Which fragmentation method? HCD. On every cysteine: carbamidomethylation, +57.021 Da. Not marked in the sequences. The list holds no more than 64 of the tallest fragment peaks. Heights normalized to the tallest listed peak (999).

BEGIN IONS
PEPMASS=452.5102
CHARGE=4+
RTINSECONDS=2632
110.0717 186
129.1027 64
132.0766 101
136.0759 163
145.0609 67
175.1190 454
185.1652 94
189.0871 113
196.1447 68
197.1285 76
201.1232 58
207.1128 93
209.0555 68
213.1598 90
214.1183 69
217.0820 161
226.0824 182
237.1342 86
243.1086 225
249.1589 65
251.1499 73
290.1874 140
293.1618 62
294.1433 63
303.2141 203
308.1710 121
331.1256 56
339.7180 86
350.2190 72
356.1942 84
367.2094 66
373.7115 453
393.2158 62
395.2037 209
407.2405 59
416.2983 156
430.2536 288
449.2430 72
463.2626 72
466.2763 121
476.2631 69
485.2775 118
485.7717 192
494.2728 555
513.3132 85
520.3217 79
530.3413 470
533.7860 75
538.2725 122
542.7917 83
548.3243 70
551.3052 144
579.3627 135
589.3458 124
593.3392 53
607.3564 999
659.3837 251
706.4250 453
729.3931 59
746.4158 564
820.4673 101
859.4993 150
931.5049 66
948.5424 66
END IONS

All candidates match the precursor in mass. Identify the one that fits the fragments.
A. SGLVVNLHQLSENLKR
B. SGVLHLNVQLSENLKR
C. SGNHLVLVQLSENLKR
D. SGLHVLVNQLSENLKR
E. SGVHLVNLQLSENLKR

D: SGLHVLVNQLSENLKR.

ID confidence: 0.99
Fragment annotation:
ion	m/z
imm H	110.0717
b2	145.0609
y1	175.1190
int. VL-CO	185.1652
int. SE-CO	189.0871
int. LS	201.1232
int. VL	213.1598
int. VN	214.1183
int. SE	217.0820
int. HV	237.1342
int. NQ	243.1086
int. LH	251.1499
y2	303.2141
int. GLH	308.1710
int. SEN	331.1256
int. LHV	350.2190
int. NQL	356.1942
a4	367.2094
y6^2+	373.7115
b4	395.2037
int. GLHV	407.2405
y3	416.2983
y7^2+	430.2536
a5	466.2763
b5-H2O	476.2631
y8-H2O^2+	485.2775
y8-NH3^2+	485.7717
b5	494.2728
y4-NH3	513.3132
y4	530.3413
y9-NH3^2+	542.7917
y9^2+	551.3052
a6	579.3627
b6-H2O	589.3458
b6	607.3564
y5	659.3837
b7	706.4250
y6-NH3	729.3931
y6	746.4158
b8	820.4673
y7	859.4993
b9-NH3	931.5049